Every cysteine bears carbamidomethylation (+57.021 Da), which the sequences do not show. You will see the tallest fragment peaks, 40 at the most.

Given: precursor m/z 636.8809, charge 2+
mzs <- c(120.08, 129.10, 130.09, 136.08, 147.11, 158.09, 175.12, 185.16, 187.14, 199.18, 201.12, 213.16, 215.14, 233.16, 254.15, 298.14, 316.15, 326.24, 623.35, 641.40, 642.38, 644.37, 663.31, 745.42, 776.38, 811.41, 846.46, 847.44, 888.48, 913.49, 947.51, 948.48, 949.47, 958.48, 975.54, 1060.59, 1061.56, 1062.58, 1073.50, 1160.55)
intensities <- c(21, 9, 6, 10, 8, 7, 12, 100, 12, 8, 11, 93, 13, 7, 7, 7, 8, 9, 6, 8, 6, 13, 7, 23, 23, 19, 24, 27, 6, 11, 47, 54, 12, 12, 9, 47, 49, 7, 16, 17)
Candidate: LVLTTTELNLR [99%]
Modifications: none
Chemical formula: C56H101N15O18
Precursor error: +1.8 ppm
Matched intensity: 51%
Protein: CTLH domain-containing protein (gid-7, Q965W8)
Position in protein: 460-470
Neutral mass: 1271.747 Da
Assignments: {"y1-NH3": 158.09, "y1": 175.12, "a2": 185.16, "internal LT-CO": 187.14, "b2": 213.16, "internal LT": 215.14, "b3": 326.24, "y5": 644.37, "y6": 745.42, "y7": 846.46, "y8": 947.51, "y9": 1060.59}

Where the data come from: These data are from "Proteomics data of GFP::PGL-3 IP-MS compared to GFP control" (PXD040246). The material is from Caenorhabditis elegans. The sample: material: embryos; treatment: heat stress (26 °C); extract: GFP-Trap immunoprecipitation. Cleavage enzyme: trypsin. Tandem mass spectra were obtained on Orbitrap Exploris 480 by means of HCD fragmentation.